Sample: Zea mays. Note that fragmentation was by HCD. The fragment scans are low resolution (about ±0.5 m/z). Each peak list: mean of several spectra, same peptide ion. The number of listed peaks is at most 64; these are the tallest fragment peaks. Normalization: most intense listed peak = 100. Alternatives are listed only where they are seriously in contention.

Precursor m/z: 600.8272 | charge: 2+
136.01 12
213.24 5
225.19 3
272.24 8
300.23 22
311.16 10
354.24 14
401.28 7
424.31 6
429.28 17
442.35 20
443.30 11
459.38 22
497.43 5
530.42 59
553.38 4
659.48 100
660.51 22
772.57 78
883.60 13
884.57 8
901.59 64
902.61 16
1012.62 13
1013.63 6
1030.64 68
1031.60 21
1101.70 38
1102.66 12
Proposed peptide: VAEEIEAQLAK
Confidence: 99%
Chemical formula: C52H89N13O19
Backbone bonds with an ion: 7 of 10
Residues the ladder does not order: Q8-K11
Ion assignments:
* 659.48 = y6
* 772.57 = y7
* 1030.64 = y9
* 901.59 = y8
* 530.42 = y5
* 1101.70 = y10
* 660.51 = y6 M+1
* 459.38 = y4
* 300.23 = b3
* 1031.60 = y9 M+1
* 442.35 = y4-NH3 or y8-H2O++
* 429.28 = b4
* 902.61 = y8 M+1
* 883.60 = y8-H2O
* 1012.62 = y9-H2O
* 1102.66 = y10 M+1
* 272.24 = a3
* 401.28 = a4